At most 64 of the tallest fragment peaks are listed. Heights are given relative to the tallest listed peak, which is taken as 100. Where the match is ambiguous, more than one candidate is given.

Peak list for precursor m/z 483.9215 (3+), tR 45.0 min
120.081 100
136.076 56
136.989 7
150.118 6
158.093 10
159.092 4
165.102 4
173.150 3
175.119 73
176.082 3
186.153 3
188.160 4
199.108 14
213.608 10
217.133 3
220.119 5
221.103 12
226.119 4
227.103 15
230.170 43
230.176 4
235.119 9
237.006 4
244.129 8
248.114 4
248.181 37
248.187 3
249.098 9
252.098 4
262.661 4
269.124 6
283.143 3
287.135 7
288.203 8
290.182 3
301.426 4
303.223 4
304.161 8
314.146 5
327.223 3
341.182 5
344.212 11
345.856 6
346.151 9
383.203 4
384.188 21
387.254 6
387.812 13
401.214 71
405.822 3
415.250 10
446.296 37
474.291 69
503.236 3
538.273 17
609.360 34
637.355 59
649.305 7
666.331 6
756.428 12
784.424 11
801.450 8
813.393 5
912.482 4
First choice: [TMT6plex]-PFYFQHPER
Chance of being right: 0.99
Modified residues: a TMT 6/10/11-plex tag on the N-terminus; Formula: C67[13C]4H97N16[15N]O16; Calculated monoisotopic mass: 1448.7404 Da; Precursor mass error: +1.6 ppm; Matched intensity: 73%; Backbone bonds with an ion: 8 of 8; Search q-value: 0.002
Matched peaks:
m/z 175.119: y1
m/z 304.161: y2
m/z 401.214: y3
m/z 538.273: y4
m/z 666.331: y5
m/z 813.393: y6
m/z 327.223: b1
m/z 474.291: b2
m/z 637.355: b3
m/z 784.424: b4
m/z 912.482: b5
m/z 158.093: y1-NH3
m/z 287.135: y2-NH3
m/z 383.203: y3-H2O
m/z 384.188: y3-NH3
m/z 649.305: y5-NH3
m/z 446.296: a2
m/z 609.360: a3
m/z 756.428: a4
m/z 199.108: int(PE-CO)
m/z 227.103: int(PE)
m/z 235.119: int(HP)
m/z 120.081: imm F
m/z 136.076: imm Y
m/z 230.170: tag ion

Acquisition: Sampled organism(s): Mus musculus. Conditions of this sample: run type: fraction series; material: hippocampus; time: 12 months of age; extract: RIPA-insoluble fraction (8 M urea, 2% SDS); tmt mix: wild type and N40K transgenic; fraction: 25. Proteins were cut into peptides with trypsin. Acquired on Q Exactive HF with HCD.